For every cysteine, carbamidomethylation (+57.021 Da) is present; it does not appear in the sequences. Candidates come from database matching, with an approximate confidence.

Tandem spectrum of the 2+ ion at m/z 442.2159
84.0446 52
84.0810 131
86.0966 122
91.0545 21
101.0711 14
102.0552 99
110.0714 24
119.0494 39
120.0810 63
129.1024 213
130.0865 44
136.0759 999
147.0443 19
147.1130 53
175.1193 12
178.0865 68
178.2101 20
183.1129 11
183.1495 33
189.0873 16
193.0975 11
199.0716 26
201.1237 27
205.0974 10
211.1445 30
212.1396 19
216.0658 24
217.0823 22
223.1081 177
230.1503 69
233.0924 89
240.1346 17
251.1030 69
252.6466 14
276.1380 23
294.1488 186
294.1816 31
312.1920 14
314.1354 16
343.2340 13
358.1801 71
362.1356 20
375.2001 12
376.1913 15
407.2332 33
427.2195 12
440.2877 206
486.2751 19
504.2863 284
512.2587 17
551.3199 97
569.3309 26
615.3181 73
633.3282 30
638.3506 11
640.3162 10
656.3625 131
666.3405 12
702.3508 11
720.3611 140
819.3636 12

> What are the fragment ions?
147.11 = y1; 294.15 = y2; 407.23 = y3; 504.29 = y4; 252.65 = y4++; 633.33 = y5; 720.36 = y6; 251.10 = b2; 129.10 = y1-H2O; 130.09 = y1-NH3; 230.15 = y2-CH4SO; 276.14 = y2-H2O; 343.23 = y3-CH4SO; 440.29 = y4-CH4SO; 486.28 = y4-H2O; 569.33 = y5-CH4SO; 615.32 = y5-H2O; 656.36 = y6-CH4SO; 702.35 = y6-H2O; 233.09 = b2-H2O; 362.14 = b3-H2O; 223.11 = a2; 183.15 = internal PI-CO; 189.09 = internal SE-CO; 199.07 = internal SE-H2O; 211.14 = internal PI; 217.08 = internal SE; 314.14 = internal SEP; 358.18 = internal PIM(ox); 427.22 = internal SEPI; 84.04 = imm. E-H2O; 84.08 = imm. K-NH3; 86.10 = imm. L/I; 102.06 = imm. E; 136.08 = imm. Y

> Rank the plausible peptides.
1. YSEPIM(ox)K [very high]

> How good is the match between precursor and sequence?
The error is +1.7 ppm, given a calculated m/z of 442.2151.

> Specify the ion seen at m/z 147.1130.
mz=147.1130; ion=y1; description=the last residue (K), charge 1+

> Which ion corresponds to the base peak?
What appears at m/z 136.0759 is imm. Y, namely the immonium ion of tyrosine.